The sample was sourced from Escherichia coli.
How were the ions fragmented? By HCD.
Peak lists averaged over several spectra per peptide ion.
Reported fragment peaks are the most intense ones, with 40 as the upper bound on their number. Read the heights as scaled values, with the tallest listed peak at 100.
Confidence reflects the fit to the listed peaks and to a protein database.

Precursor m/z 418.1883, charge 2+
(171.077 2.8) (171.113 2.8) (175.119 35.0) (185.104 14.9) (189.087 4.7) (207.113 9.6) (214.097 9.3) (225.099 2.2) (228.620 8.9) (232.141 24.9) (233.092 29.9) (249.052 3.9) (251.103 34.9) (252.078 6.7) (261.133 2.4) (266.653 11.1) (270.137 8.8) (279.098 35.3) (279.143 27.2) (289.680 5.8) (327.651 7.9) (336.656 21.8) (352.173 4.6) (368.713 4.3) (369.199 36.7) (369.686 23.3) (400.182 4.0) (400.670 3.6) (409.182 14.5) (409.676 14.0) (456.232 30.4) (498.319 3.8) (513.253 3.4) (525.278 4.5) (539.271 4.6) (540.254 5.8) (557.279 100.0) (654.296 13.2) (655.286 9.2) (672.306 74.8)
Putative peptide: YDTSHGR
ID confidence: 75%
Other possibilities: YDSTHGR 25%
Ions assigned for the leading candidate: 557.279 -> y5; 672.306 -> y6; 369.199 -> y3; 279.098 -> b2; 175.119 -> y1; 251.103 -> a2; 456.232 -> y4; 279.143 -> y5++; 232.141 -> y2; 336.656 -> y6++; 409.182 -> p-H2O++; 409.676 -> p-NH3++; 654.296 -> y6-H2O; 655.286 -> y6-NH3; 228.620 -> y4++; 270.137 -> y5-H2O++; 327.651 -> y6-H2O++; 540.254 -> y5-NH3; 189.087 -> int. TS; 352.173 -> y3-NH3; 539.271 -> y5-H2O; 171.077 -> int. TS-H2O; 225.099 -> int. SH